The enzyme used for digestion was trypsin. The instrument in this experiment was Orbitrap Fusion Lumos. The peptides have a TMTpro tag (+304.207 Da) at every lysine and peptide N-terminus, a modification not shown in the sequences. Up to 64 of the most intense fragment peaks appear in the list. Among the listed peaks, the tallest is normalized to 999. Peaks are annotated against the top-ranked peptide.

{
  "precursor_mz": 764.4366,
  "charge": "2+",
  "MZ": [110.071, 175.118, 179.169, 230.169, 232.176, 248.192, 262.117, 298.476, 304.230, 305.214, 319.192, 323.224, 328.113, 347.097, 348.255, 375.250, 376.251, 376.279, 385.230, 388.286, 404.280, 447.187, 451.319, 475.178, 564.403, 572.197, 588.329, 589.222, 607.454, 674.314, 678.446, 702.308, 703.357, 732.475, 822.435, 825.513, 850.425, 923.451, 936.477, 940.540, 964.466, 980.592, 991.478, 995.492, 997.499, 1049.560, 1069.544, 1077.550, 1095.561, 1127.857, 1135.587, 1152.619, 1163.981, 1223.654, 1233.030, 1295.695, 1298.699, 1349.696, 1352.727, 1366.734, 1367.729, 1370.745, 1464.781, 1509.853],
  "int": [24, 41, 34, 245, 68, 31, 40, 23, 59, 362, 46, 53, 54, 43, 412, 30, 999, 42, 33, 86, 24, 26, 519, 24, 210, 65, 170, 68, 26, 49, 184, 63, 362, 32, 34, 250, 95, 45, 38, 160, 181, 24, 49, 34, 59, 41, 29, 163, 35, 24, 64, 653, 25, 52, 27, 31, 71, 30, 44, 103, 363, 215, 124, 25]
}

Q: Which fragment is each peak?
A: 376.251 (b1), 1152.619 (y7), 451.319 (y1), 348.255 (a1), 305.214 (whole tag), 703.357 (b4), 825.513 (y4), 564.403 (y2), 678.446 (y3), 964.466 (b6), 588.329 (b3), 1077.550 (b7), 940.540 (y5), 850.425 (b5), 589.222 (int(PN[+0.9840]DFN)), 1135.587 (y7-17), 702.308 (int(PN[+0.9840]DFNL)), 328.113 (int(PN[+0.9840]D)), 1049.560 (a7), 262.117 (int(FN)), 936.477 (a6), 822.435 (a5), 475.178 (int(PN[+0.9840]DF))

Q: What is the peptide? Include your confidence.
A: {"APN[+0.9840]DFNLK": "95%"}

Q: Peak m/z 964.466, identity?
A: The ion b6 accounts for m/z 964.466: the first 6 residues (APNDFN), charge 1+.

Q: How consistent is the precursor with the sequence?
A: Error in ppm: -0.2 (calculated m/z 764.4368).

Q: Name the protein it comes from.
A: Glycogen phosphorylase, muscle form (Pygm, Q9WUB3), residues 249 to 256; the same sequence is also encoded elsewhere (other genes: 1).